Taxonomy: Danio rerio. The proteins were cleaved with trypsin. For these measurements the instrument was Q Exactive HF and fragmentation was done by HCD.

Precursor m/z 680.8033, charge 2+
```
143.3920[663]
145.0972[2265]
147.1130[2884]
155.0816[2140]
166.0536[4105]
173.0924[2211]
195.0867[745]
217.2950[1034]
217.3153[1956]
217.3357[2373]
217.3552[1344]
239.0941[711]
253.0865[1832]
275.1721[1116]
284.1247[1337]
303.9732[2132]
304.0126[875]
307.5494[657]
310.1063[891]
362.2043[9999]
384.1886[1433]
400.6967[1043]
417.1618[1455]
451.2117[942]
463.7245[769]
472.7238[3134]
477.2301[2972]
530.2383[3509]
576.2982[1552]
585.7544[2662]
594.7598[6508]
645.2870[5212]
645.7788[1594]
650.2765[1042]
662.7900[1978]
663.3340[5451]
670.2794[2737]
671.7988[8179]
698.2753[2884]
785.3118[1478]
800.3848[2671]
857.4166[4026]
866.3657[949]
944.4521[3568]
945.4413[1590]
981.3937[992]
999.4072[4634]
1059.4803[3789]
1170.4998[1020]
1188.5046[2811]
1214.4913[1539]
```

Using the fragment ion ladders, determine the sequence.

Neutral precursor mass: 1359.592 Da, from m/z 680.8033 at charge 2+.

With water plus a proton (19.018) as the starting point, the y ladder from the C-terminus reads:
y1 147.1130: +128.0952 = K
y 275.1721: +128.0591 = perhaps Q, or A + G (order unknown)
y 362.2043: +87.0322 = S
y 477.2301: +115.0258 = D
y 576.2982: +99.0681 = V
y 663.3340: +87.0358 = S
y 800.3848: +137.0508 = H
y 857.4166: +57.0318 = G
y 944.4521: +87.0355 = S
y 1059.4803: +115.0282 = D
y 1188.5046: +129.0243 = E
From the final y ion to the full peptide (MH+): 172.09 = perhaps A + T (order unknown)

b series, N-terminal end first, starting from the mass of a proton (1.007):
b2 173.0924: +172.0851 = perhaps A + T (order unknown)
b4 417.1618: +244.0694 = perhaps D + E, or M(+15.99) + P (order unknown)
b 698.2753: +281.1135 = an unassigned stretch
b 785.3118: +87.0365 = S
b 999.4072: +214.0954 = perhaps D + V (order unknown)
b 1214.4913: +215.0841 = perhaps N + T, or Q + S (order unknown)
Final b -> MH+ less water: 128.10 = K

The steps fix <172.0851>EDSGHSVDS<128.0591>K, where a mass stands for residues that they leave open.

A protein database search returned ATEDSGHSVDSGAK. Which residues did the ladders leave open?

Gap 172.0851 -> AT (172.085)
Gap 128.0591 -> GA (128.059)
Its calculated mass is 1359.590 Da, and the precursor gives 1359.592.

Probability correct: 99%
Matched peaks: 147.1130 is y1 | 275.1721 is y3 | 362.2043 is y4 | 477.2301 is y5 | 576.2982 is y6 | 663.3340 is y7 | 800.3848 is y8 | 400.6967 is y8++ | 857.4166 is y9 | 944.4521 is y10 | 472.7238 is y10++ | 1059.4803 is y11 | 530.2383 is y11++ | 1188.5046 is y12 | 594.7598 is y12++ | 645.2870 is y13++ | 173.0924 is b2 | 417.1618 is b4 | 698.2753 is b7 | 785.3118 is b8 | 999.4072 is b10 | 1214.4913 is b13 | 463.7245 is y10-H2O++ | 1170.4998 is y12-H2O | 585.7544 is y12-H2O++ | 155.0816 is b2-H2O | 284.1247 is b3-H2O | 866.3657 is b9-H2O | 981.3937 is b10-H2O | 145.0972 is a2 | 670.2794 is a7 | 671.7988 is precursor-H2O++ | 195.0867 is internal GH